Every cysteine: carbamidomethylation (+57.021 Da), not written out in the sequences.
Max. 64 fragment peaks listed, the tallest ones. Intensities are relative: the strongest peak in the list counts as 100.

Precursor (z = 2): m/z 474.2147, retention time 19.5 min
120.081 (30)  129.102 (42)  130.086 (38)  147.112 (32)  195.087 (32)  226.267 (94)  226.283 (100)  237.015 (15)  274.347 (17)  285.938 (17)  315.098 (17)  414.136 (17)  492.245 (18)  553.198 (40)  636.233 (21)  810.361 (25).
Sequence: HGNEDTFK (99%)
Mods: none | Molecular formula: C40H58N12O15 | Monoisotopic mass: 946.4145 Da | Error: +0.4 ppm | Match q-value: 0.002 | Source protein: Uncharacterized protein (CHLRE_12g513500v5, A0A2K3D3K4) | Species: Chlamydomonas reinhardtii
Ions assigned: y1 at 147.112, y7 at 810.361, b2 at 195.087, b5 at 553.198, y1-H2O at 129.102, y1-NH3 at 130.086, y4-H2O at 492.245, b6-H2O at 636.233, imm. F at 120.081

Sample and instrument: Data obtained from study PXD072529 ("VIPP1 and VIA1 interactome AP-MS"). The study's record names Synechocystis sp. PCC 6803 and Chlamydomonas reinhardtii. Proteins were cut into peptides with trypsin. Which fragmentation method? HCD.